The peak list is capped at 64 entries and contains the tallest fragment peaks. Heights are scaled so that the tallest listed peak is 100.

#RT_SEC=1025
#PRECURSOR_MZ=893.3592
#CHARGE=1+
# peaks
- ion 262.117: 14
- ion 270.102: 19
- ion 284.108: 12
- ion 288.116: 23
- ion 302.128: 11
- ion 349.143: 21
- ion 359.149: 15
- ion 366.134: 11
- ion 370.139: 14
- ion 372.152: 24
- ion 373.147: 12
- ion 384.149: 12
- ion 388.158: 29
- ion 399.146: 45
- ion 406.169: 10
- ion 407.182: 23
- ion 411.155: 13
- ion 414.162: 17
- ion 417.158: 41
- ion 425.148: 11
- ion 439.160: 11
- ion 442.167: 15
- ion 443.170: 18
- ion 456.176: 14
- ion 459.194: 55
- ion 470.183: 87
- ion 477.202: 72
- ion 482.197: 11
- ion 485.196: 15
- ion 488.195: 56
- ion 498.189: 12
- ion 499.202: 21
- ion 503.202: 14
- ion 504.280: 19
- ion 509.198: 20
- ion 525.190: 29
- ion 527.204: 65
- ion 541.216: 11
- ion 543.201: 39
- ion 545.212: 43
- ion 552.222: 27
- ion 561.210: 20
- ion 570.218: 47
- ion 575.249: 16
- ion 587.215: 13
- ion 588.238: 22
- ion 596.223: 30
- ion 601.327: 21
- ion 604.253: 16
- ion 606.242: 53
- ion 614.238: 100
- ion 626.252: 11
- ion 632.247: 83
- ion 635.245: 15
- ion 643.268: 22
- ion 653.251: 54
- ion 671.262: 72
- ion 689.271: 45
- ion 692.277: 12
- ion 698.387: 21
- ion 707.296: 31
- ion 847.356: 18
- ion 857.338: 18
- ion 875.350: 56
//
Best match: DATEAGSGW
P(correct): 99%
Runners-up: n/a
Mods: none
Precursor mass error: -4.9 ppm
Intensity explained: 58%
Backbone bonds with an ion: 7 of 8
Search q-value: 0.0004
Protein: Prostacyclin synthase (PTGIS, Q16647)
Position in protein: 151-159
Species: Homo sapiens
What each peak is: {"y2": 262.12, "b3": 288.12, "internal-ATE": 302.13, "y3": 349.14, "internal-TEAG": 359.15, "y4-H2O": 388.16, "b4-H2O": 399.15, "y4": 406.17, "b4": 417.16, "y5-H2O": 459.19, "b5-H2O": 470.18, "y5": 477.20, "b5": 488.20, "b6-H2O": 527.20, "b6": 545.21, "y6-H2O": 588.24, "a7": 604.25, "y6": 606.24, "b7-H2O": 614.24, "b7": 632.25, "b8-H2O": 671.26, "b8": 689.27, "y7": 707.30, "parent-H2O": 875.35}

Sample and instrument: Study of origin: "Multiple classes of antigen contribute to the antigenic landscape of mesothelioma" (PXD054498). The sample originates from Homo sapiens. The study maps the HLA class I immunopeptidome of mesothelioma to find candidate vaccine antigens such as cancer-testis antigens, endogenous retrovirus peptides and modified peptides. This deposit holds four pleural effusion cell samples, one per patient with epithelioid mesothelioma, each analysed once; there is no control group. Peptides analyzed as is, no protease digest. The experiment used Bruker Daltonics timsTOF series as its mass spectrometer.